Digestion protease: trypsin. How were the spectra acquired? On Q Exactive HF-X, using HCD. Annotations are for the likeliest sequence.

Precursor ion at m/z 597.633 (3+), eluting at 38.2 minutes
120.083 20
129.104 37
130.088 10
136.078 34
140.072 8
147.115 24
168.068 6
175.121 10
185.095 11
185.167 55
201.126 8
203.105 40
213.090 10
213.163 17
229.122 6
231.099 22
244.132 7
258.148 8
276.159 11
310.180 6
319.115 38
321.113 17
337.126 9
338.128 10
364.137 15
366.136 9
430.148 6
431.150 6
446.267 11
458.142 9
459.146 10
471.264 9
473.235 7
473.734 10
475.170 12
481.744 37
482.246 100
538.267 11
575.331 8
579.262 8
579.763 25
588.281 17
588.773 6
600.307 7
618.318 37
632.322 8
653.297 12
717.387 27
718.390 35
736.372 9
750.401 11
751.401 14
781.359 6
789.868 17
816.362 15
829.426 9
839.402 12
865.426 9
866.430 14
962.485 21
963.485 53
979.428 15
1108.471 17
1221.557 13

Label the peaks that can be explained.
147.115 y1 +K | 310.180 y2 +Y | 538.267 y4 +NN | 653.297 y5 +D | 816.362 y6 +Y | 979.428 y7 +Y | 1108.471 y8 +E | 1221.557 y9 +L | 789.868 y12++ +NDK | 839.402 y13++ +V | 213.163 b2 +IV | 129.104 y1-H2O | 130.088 y1-NH3 | 781.359 y12-NH3++ | 185.167 a2 | 471.264 internal NDKL | 136.078 imm(Y)

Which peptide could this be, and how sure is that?
IVNDKLEYYDNNYK
Match probability: 99%

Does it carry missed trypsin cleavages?
The enzyme failed to cut after K5, giving a count of 1.

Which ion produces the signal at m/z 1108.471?
At m/z 1108.471: y8, corresponding to the last 8 residues (EYYDNNYK), charge 1+.